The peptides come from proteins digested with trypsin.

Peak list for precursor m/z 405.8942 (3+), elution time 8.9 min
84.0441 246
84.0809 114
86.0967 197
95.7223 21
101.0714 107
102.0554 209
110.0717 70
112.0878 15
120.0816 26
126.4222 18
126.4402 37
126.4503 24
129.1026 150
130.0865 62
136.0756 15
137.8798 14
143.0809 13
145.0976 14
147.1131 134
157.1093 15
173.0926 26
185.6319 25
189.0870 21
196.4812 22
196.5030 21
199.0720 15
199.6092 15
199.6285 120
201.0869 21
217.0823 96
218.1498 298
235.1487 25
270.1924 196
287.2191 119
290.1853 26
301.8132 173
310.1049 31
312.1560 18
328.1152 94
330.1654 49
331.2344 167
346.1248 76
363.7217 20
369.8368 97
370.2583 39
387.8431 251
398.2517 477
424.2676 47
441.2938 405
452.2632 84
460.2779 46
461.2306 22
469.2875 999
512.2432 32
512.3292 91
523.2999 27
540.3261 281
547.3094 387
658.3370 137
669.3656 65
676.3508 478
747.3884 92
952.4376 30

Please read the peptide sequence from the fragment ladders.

Precursor neutral mass is 1214.661 Da (m/z 405.8942, charge state 3+).

We read the y series from the C-terminus, starting from water plus a proton (19.018):
y1 147.1131: +128.0953 = K
y2 218.1498: +71.0367 = A
y3 331.2344: +113.0846 = L/I
y4 460.2779: +129.0435 = E
y5 547.3094: +87.0315 = S
y6 676.3508: +129.0414 = E
y7 747.3884: +71.0376 = A
Last y ion to whole peptide (MH+): 468.28 = a gap that this step does not resolve

b ladder from the N-terminus, baseline proton = 1.007:
b2 270.1924: +269.1851 = a gap (could be L/I + R, in either order)
b3 398.2517: +128.0593 = Q
b4 469.2875: +71.0358 = A
b5 540.3261: +71.0386 = A
b6 669.3656: +129.0395 = E

These steps get as far as (269.1851 Da)QAAESELAK, leaving the gaps open. L is written for L/I.

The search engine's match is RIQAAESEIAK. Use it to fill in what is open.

269.1851 = RI (calculated 269.185)
Its calculated mass is 1214.662 Da, and the precursor gives 1214.661.

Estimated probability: 0.99
Fragment ions: 84.0441 = imm(E-H2O); 84.0809 = imm(K-NH3); 86.0967 = imm(L/I); 101.0714 = imm(Q); 102.0554 = imm(E); 112.0878 = imm(R-NH3); 129.1026 = y1-H2O; 130.0865 = y1-NH3; 143.0809 = int AA; 147.1131 = y1; 173.0926 = int AE-CO; 189.0870 = int ES-CO; 199.0720 = int ES-H2O; 199.6285 = b3 2+; 201.0869 = int AE; 217.0823 = int ES; 218.1498 = y2; 235.1487 = b4 2+; 270.1924 = b2; 328.1152 = int ESE-H2O; 330.1654 = y6-NH3 2+; 331.2344 = y3; 346.1248 = int ESE; 370.2583 = a3; 398.2517 = b3; 441.2938 = a4; 452.2632 = b4-NH3; 460.2779 = y4; 469.2875 = b4; 512.3292 = a5; 523.2999 = b5-NH3; 540.3261 = b5; 547.3094 = y5; 658.3370 = y6-H2O; 669.3656 = b6; 676.3508 = y6; 747.3884 = y7